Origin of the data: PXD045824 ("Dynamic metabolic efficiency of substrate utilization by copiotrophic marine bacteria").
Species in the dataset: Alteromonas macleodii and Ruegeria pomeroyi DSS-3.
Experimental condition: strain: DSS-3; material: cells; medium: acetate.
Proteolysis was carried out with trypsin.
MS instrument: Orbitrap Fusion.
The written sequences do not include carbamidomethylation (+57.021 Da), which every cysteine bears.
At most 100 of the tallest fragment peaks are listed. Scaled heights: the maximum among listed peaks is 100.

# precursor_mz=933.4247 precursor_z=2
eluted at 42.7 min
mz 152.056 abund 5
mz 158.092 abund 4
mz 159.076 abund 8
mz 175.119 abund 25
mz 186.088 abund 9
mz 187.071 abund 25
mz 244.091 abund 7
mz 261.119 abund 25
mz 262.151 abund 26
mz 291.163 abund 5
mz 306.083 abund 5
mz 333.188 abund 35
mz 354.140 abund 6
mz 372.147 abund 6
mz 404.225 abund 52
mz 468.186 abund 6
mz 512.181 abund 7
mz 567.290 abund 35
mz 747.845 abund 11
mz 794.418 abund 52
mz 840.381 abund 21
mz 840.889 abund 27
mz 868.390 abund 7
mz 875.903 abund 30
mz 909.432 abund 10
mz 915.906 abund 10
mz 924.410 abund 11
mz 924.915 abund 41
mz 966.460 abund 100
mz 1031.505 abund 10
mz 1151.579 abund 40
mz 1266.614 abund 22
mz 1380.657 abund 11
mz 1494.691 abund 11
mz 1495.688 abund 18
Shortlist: {"DAGQNNDGKGDNLYAASR": 0.99}
Theoretical neutral mass: 1864.8300 Da
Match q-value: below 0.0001
Protein: Quinoprotein ethanol dehydrogenase (SPO1508, Q5LTA6)
Protein positions: 298-315
Precursor neutral mass: 1864.835 Da
Peaks accounted for: 158.092 (y(1)-NH3), 159.076 (a(2)), 175.119 (y(1)), 186.088 (int. GQ), 187.071 (b(2)), 244.091 (b(3)), 262.151 (y(2)), 333.188 (y(3)), 354.140 (b(4)-H2O), 372.147 (b(4)), 404.225 (y(4)), 468.186 (b(5)-H2O), 567.290 (y(5)), 747.845 (y(14)++), 794.418 (y(7)), 840.381 (y(16)++), 840.889 (y(16)++ M+1), 875.903 (y(17)++), 909.432 (y(8)), 924.410 (precursor-H2O++), 924.915 (precursor-NH3++), 966.460 (y(9)), 1151.579 (y(11)), 1266.614 (y(12)), 1380.657 (y(13)), 1494.691 (y(14)), 1495.688 (y(14) M+1)